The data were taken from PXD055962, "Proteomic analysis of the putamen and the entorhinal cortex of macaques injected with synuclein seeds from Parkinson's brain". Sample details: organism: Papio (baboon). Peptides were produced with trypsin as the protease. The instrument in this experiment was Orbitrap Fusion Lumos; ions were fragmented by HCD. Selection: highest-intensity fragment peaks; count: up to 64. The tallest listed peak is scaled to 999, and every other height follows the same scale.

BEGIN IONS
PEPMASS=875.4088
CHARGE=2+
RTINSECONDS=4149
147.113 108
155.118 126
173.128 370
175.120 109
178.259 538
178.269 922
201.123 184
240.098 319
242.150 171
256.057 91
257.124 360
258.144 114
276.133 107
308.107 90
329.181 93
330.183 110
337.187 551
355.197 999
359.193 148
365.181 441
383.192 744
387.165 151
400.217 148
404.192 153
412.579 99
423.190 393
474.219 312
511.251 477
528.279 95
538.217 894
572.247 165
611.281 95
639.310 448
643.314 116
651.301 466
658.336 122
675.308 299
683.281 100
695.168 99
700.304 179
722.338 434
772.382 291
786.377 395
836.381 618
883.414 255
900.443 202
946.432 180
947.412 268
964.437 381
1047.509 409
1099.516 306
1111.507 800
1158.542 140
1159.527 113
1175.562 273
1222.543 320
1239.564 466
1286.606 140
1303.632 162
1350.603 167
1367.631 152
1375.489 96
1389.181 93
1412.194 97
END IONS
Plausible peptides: {"[Gln->pyro-Glu]-QASIQQFQNAIDM[Oxidation]EK": "99%"}
Molecular formula: C74H116N20O27S | Monoisotopic mass: 1748.8040 Da | Share of listed intensity explained: 74% | Cleavages seen: 10 of 14 | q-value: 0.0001 | Neutral mass: 1748.803 Da | Stretches of unproven order: Q1-I4, M13-E14
Assigned peaks: a4 at 355.197 | y4 at 538.217 | y9 at 1111.507 | b4 at 383.192 | y7 at 836.381 | b5 at 511.251 | y10 at 1239.564 | y5 at 651.301 | b6 at 639.310 | b4-H2O at 365.181 | y6 at 722.338 | y9-CH4SO at 1047.509 | b7 at 786.377 | y3 at 423.190 | y8 at 964.437 | int SI-CO at 173.128 | int QQ at 257.124 | y10-NH3 at 1222.543 | y4-CH4SO at 474.219 | b10 at 1099.516 | y11-H2O^2 at 675.308 | y7-CH4SO at 772.382 | y10-CH4SO at 1175.562 | y8-NH3 at 947.412 | y8-CH4SO at 900.443 | int SI at 201.123 | y8-H2O at 946.432 | int IQ at 242.150 | y11-NH3 at 1350.603 | y11-CH4SO at 1303.632 | int QQF at 404.192 | y11 at 1367.631 | int ASIQ at 400.217 | y3-CH4SO at 359.193 | y6-CH4SO at 658.336 | y2-H2O at 258.144 | y1 at 147.113 | int QF at 276.133 | y10-H2O^2 at 611.281 | int SIQ at 329.181